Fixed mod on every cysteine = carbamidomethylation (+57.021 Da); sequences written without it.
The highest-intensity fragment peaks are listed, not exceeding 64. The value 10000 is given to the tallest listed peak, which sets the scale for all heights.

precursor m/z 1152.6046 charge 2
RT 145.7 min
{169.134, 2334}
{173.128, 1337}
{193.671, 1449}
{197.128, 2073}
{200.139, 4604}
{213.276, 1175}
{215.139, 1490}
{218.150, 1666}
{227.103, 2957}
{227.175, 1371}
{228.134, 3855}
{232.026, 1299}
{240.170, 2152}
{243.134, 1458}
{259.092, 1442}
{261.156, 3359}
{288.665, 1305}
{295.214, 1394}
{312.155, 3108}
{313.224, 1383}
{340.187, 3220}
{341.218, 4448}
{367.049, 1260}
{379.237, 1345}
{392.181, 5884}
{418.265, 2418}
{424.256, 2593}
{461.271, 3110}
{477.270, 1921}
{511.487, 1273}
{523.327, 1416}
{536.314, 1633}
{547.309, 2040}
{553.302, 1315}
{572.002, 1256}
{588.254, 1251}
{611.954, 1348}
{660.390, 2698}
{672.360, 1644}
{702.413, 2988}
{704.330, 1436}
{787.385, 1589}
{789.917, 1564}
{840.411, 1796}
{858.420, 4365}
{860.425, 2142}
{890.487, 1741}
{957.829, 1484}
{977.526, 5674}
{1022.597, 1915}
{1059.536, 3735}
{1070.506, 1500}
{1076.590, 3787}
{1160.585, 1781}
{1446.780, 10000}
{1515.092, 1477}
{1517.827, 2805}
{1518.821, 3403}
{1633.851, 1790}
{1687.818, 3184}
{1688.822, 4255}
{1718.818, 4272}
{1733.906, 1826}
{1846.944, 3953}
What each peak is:
* 218.15 = y2
* 418.27 = y4
* 547.31 = y5
* 660.39 = y6
* 1446.78 = y13
* 1517.83 = y14
* 1733.91 = y16
* 200.14 = b2
* 313.22 = b3
* 672.36 = b6
* 787.39 = b7
* 858.42 = b8
* 1070.51 = b10
* 295.21 = b3-18
* 424.26 = b4-18
* 553.30 = b5-18
* 840.41 = b8-18
* 1518.82 = y14+i
Suggested sequence: AKLEETDAPDNVFTILESLAK
How sure: confident
Precursor error: +2.2 ppm
Protein: Ependymin-like 1 (LOC115570712, A0A671VR30)
Residues: 156-176
Species: Sparus aurata
Measured neutral mass: 2303.195 Da
Probable second peptide in the scan: NILIATGSEVTPFPGIPVDEESIVSSTGALSLNK, 3+, precursor 1152.61. Ions: b2 228.13, y2 261.16, b3 341.22, y4 461.27, y7 702.41, y10 977.53, y11 1076.59

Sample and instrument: The sample is from Sparus aurata. The digesting enzyme was trypsin. Note that the instrument was Q Exactive.